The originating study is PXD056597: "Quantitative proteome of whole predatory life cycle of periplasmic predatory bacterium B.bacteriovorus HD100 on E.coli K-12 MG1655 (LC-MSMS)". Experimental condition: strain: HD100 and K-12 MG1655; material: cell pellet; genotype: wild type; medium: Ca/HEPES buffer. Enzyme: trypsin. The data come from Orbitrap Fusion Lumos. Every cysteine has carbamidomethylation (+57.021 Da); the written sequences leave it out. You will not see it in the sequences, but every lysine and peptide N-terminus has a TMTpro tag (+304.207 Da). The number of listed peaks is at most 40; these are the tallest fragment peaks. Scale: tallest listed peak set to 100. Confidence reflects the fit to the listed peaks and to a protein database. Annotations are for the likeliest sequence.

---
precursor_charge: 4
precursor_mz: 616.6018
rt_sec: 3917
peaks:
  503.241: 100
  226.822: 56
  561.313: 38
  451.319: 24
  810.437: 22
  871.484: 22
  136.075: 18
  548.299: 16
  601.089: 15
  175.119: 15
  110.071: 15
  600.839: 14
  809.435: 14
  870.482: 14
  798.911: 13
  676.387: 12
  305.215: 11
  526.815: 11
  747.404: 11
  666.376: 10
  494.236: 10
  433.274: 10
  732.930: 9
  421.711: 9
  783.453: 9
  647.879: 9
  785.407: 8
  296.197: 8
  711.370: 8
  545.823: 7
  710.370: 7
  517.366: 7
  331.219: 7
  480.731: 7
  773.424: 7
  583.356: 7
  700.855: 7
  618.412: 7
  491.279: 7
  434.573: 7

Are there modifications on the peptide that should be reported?
No reportable modification.

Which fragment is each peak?
175.119 y1, 561.313 y5, 785.407 y7, 491.279 b2, 526.815 b4^2, 583.356 b5^2, 647.879 b6^2, 676.387 b7^2, 732.930 b8^2, 783.453 b9^2, 548.299 y10-NH3^2, 110.071 imm(H), 305.215 whole tag

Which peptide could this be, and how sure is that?
EGEKIEGLTLSHPAFAR - confident, 99%

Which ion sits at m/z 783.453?
Ion b9^2 is the peak at m/z 783.453: the first 9 residues (EGEKIEGLT), charge 2+.

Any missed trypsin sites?
The peptide has 1, after K4.

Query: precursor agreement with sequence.
Against the calculated m/z of 616.6017, the error is +0.1 ppm.

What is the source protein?
Putative amidohydrolase (Bd0943, Q6MPB5), residues 54 to 70.